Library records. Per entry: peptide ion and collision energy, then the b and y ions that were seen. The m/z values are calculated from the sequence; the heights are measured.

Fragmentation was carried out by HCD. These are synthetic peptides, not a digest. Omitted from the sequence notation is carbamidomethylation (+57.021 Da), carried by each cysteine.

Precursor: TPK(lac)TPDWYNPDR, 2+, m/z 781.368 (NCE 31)
175.119 = 37 [y1]
199.108 = 12 [b2]
290.146 = 2 [y2]
387.199 = 14 [y3]
399.224 = 43 [b3]
500.271 = 29 [b4]
501.242 = 17 [y4]
531.251 = 1 [b8(2+)]
531.736 = 5 [y8(2+)]
582.259 = 5 [y9(2+)]
664.305 = 9 [y5]
682.318 = 3 [y10(2+)]
730.844 = 20 [y11(2+)]
850.384 = 26 [y6]
898.430 = 1 [b7]
965.411 = 5 [y7]
1061.494 = 1 [b8]
1062.464 = 100 [y8]
1163.512 = 37 [y9]
1175.537 = 3 [b9]
1272.589 = 1 [b10]
1363.628 = 17 [y10]
1460.680 = 1 [y11]

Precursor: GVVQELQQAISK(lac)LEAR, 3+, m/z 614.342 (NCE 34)
157.097 = 12 [b2]
175.119 = 7 [y1]
244.645 = 1 [y4(2+)]
246.156 = 19 [y2]
256.166 = 7 [b3]
344.703 = 2 [y5(2+)]
375.199 = 14 [y3]
384.224 = 3 [b4]
388.219 = 5 [y6(2+)]
444.761 = 1 [y7(2+)]
480.280 = 1 [y8(2+)]
488.283 = 28 [y4]
513.267 = 7 [b5]
544.309 = 1 [y9(2+)]
608.338 = 1 [y10(2+)]
626.351 = 7 [b6]
688.399 = 18 [y5]
754.409 = 5 [b7]
775.431 = 100 [y6]
882.468 = 5 [b8]
888.515 = 45 [y7]
953.505 = 7 [b9]
959.552 = 23 [y8]
1066.589 = 1 [b10]
1087.611 = 13 [y9]
1215.669 = 4 [y10]
1328.753 = 2 [y11]
1457.796 = 1 [y12]

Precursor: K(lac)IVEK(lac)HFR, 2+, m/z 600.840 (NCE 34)
175.119 = 18 [y1]
314.207 = 15 [b2]
322.187 = 9 [y2]
330.185 = 1 [y4(2+)]
413.276 = 5 [b3]
444.240 = 6 [y6(2+)]
459.246 = 12 [y3]
500.782 = 2 [y7(2+)]
542.318 = 2 [b4]
659.362 = 19 [y4]
742.435 = 1 [b5]
879.493 = 1 [b6]
887.473 = 100 [y6]
1000.557 = 20 [y7]
1026.562 = 1 [b7]

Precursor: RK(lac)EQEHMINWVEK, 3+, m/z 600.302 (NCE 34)
147.113 = 24 [y1]
276.155 = 19 [y2]
307.666 = 1 [b4(2+)]
357.224 = 3 [b2]
372.188 = 1 [b5(2+)]
375.224 = 6 [y3]
440.717 = 70 [b6(2+)]
486.267 = 9 [b3]
506.237 = 41 [b7(2+)]
528.768 = 5 [y8(2+)]
561.303 = 11 [y4]
562.779 = 24 [b8(2+)]
614.326 = 13 [b4]
619.801 = 100 [b9(2+)]
675.346 = 9 [y5]
712.841 = 31 [b10(2+)]
743.368 = 49 [b5]
762.375 = 6 [b11(2+)]
788.430 = 15 [y6]
826.896 = 3 [b12(2+)]
880.427 = 13 [b6]
919.471 = 16 [y7]
1011.468 = 7 [b7]
1056.530 = 2 [y8]
1124.552 = 6 [b8]
1238.595 = 6 [b9]

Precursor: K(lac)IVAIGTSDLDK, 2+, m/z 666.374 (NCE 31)
147.113 = 100 [y1]
262.140 = 7 [y2]
314.207 = 12 [b2]
375.224 = 9 [y3]
378.237 = 5 [b7(2+)]
413.276 = 9 [b3]
484.313 = 6 [b4]
490.251 = 7 [y4]
577.283 = 5 [y5]
597.397 = 1 [b5]
654.419 = 1 [b6]
678.330 = 5 [y6]
735.352 = 24 [y7]
848.436 = 13 [y8]
919.473 = 23 [y9]
1018.542 = 35 [y10]
1131.626 = 3 [y11]

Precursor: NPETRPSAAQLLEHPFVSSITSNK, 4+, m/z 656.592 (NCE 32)
147.113 = 22 [y1]
212.103 = 15 [b2]
225.121 = 10 [y4(2+)]
261.156 = 39 [y2]
281.663 = 6 [y5(2+)]
299.651 = 6 [b5(2+)]
325.179 = 11 [y6(2+)]
341.146 = 2 [b3]
348.188 = 27 [y3]
368.695 = 2 [y7(2+)]
406.216 = 1 [y11(3+)]
427.212 = 14 [b8(2+)]
449.230 = 42 [y12(3+)]
449.235 = 42 [y4]
462.730 = 8 [b9(2+)]
526.760 = 15 [b10(2+)]
540.290 = 75 [y10(2+)]
562.320 = 15 [y5]
583.302 = 7 [b11(2+)]
598.294 = 4 [b5]
608.820 = 26 [y11(2+)]
649.352 = 28 [y6]
673.341 = 34 [y12(2+)]
676.025 = 8 [y19(3+)]
695.347 = 1 [b6]
704.365 = 1 [b13(2+)]
729.883 = 46 [y13(2+)]
736.384 = 44 [y7]
759.394 = 1 [b21(3+)]
761.741 = 32 [y21(3+)]
772.894 = 1 [b14(2+)]
782.379 = 7 [b7]
786.425 = 65 [y14(2+)]
788.405 = 1 [b22(3+)]
804.755 = 37 [y22(3+)]
826.419 = 19 [b23(3+)]
837.106 = 15 [y23(3+)]
850.454 = 20 [y15(2+)]
853.416 = 6 [b8]
885.973 = 11 [y16(2+)]
921.491 = 1 [y17(2+)]
924.453 = 5 [b9]
965.007 = 6 [y18(2+)]
982.520 = 16 [y9]
988.005 = 4 [b18(2+)]
1013.534 = 10 [y19(2+)]
1031.521 = 4 [b19(2+)]
1052.512 = 9 [b10]
1079.573 = 100 [y10]
1206.630 = 1 [y22(2+)]
1216.632 = 8 [y11]
1407.723 = 4 [b13]

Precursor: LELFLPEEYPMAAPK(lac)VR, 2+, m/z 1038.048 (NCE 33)
175.119 = 69 [y1]
243.134 = 100 [b2]
356.218 = 53 [b3]
471.265 = 4 [y8(2+)]
503.286 = 9 [b4]
571.356 = 23 [y4]
642.393 = 10 [y5]
713.423 = 8 [b6]
713.430 = 8 [y6]
842.466 = 28 [b7]
844.471 = 5 [y7]
941.524 = 56 [y8]
1104.587 = 19 [y9]
1233.630 = 9 [y10]
1362.665 = 5 [b11]
1362.672 = 5 [y11]
1459.725 = 81 [y12]

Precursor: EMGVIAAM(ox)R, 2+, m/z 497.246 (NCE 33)
175.119 = 30 [y1]
232.618 = 1 [y4(2+)]
261.090 = 12 [b2]
289.160 = 6 [y5(2+)]
318.112 = 18 [b3]
322.154 = 4 [y2]
393.191 = 22 [y3]
417.180 = 5 [b4]
464.229 = 80 [y4]
577.313 = 100 [y5]
676.381 = 7 [y6]
733.403 = 48 [y7]

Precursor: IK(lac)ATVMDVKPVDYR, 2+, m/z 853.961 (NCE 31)
175.119 = 22 [y1]
314.207 = 52 [b2]
338.182 = 100 [y2]
385.245 = 25 [b3]
453.209 = 5 [y3]
486.292 = 10 [b4]
552.278 = 1 [y4]
561.784 = 3 [y9(2+)]
585.361 = 4 [b5]
611.318 = 3 [y10(2+)]
649.330 = 31 [y5]
661.842 = 5 [y11(2+)]
685.373 = 1 [b12(2+)]
697.361 = 9 [y12(2+)]
716.401 = 3 [b6]
777.425 = 17 [y6]
797.419 = 5 [y13(2+)]
831.428 = 8 [b7]
876.494 = 22 [y7]
930.496 = 1 [b8]
991.521 = 18 [y8]
1122.561 = 26 [y9]
1155.644 = 1 [b10]
1221.630 = 12 [y10]
1322.677 = 17 [y11]
1369.740 = 3 [b12]
1393.714 = 28 [y12]

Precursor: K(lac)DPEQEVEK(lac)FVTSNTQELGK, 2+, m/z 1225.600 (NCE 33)
147.113 = 28 [y1]
204.134 = 81 [y2]
316.150 = 38 [b2]
675.367 = 49 [y6]
799.347 = 67 [b6]
876.442 = 57 [y8]
977.490 = 100 [y9]
1223.627 = 89 [y11]

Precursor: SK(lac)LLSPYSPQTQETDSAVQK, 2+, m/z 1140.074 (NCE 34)
275.171 = 9 [y2]
288.155 = 100 [b2]
401.239 = 69 [b3]
514.324 = 13 [b4]
532.309 = 17 [y5]
601.356 = 12 [b5]
666.326 = 11 [y12(2+)]
877.426 = 12 [y8]
1005.485 = 11 [y9]
1106.532 = 13 [y10]
1331.644 = 37 [y12]
1418.676 = 8 [y13]
1581.739 = 11 [y14]
1678.792 = 21 [y15]
1765.824 = 11 [y16]

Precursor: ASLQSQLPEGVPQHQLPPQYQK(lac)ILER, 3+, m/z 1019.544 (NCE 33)
159.076 = 3 [b2]
175.119 = 13 [y1]
272.160 = 3 [b3]
400.219 = 9 [b4]
417.246 = 6 [y3]
487.251 = 6 [b5]
530.330 = 3 [y4]
615.310 = 6 [b6]
623.843 = 3 [y9(2+)]
672.370 = 22 [y10(2+)]
728.394 = 10 [b7]
730.446 = 3 [y5]
858.504 = 3 [y6]
861.470 = 6 [y13(2+)]
974.026 = 25 [y15(2+)]
1021.568 = 6 [y7]
1052.071 = 6 [y17(2+)]
1149.626 = 3 [y8]
1165.119 = 48 [y19(2+)]
1221.661 = 10 [y20(2+)]
1246.679 = 12 [y9]
1320.693 = 3 [b23(2+)]
1329.206 = 7 [y22(2+)]
1343.732 = 100 [y10]
1456.816 = 20 [y11]
1584.874 = 11 [y12]
1721.933 = 4 [y13]
1947.045 = 6 [y15]

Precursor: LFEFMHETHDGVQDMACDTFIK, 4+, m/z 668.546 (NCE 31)
147.113 = 44 [y1]
204.136 = 12 [y3(2+)]
260.197 = 18 [y2]
261.160 = 29 [b2]
390.202 = 19 [b3]
392.189 = 14 [y6(2+)]
403.189 = 4 [b6(2+)]
407.265 = 4 [y3]
427.707 = 2 [y7(2+)]
448.861 = 5 [b11(3+)]
508.313 = 18 [y4]
537.271 = 9 [b4]
562.912 = 13 [b14(3+)]
623.340 = 17 [y5]
644.277 = 2 [b10(2+)]
664.305 = 6 [y11(2+)]
672.788 = 10 [b11(2+)]
722.322 = 13 [b12(2+)]
750.329 = 2 [y13(2+)]
755.640 = 4 [b19(3+)]
783.371 = 82 [y6]
786.351 = 2 [b13(2+)]
843.865 = 100 [b14(2+)]
854.408 = 48 [y7]
1100.475 = 3 [y9]
1344.568 = 1 [b11]

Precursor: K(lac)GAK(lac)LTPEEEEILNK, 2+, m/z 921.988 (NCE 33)
147.113 = 17 [y1]
258.145 = 35 [b2]
261.156 = 26 [y2]
329.182 = 100 [b3]
374.240 = 20 [y3]
529.298 = 42 [b4]
642.382 = 10 [b5]
1100.547 = 91 [y9]
1201.595 = 51 [y10]
1314.679 = 27 [y11]